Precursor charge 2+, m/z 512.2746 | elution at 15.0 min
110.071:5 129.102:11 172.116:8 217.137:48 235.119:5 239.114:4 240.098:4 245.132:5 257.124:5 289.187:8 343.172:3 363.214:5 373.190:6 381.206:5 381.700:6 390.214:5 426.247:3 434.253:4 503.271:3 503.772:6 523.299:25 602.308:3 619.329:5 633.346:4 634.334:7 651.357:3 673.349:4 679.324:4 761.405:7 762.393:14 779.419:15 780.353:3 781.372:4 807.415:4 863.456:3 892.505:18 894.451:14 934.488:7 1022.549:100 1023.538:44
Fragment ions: {"289.19": "y3+", "426.25": "y4+", "523.30": "y5+", "651.36": "y6+", "779.42": "y7+", "390.21": "y7++", "892.51": "y8+", "245.13": "b2+", "373.19": "b3+", "863.46": "b7+", "934.49": "b8+", "634.33": "y6-NH3+", "762.39": "y7-NH3+", "381.70": "y7-NH3++", "217.14": "a2+", "503.27": "precursor-H2O++", "1023.54": "precursor+", "235.12": "internal PH", "257.12": "internal QQ", "363.21": "internal PHK", "434.25": "internal PHKA", "110.07": "H immonium"}
Interpretation: MIQQPHKAA [0.99]
Formula: C44H74N14O12S
Calculated mass: 1022.5331 Da
Intensity explained: 56%
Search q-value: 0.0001
From protein: Adenosine kinase (ADK, P55263)
Residues: 93-101
Organism: Homo sapiens
Order not shown by the fragments: none

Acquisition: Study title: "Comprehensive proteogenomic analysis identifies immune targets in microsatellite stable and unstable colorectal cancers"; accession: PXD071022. Sampled organism(s): Homo sapiens. Experimental condition: material: primary tumor tissue (colon); clinical group: colorectal adenocarcinoma; extract: HLA class I peptides (W6/32 immunoprecipitation). Digestion protocol: none (no protease). Instrument = Orbitrap Ascend.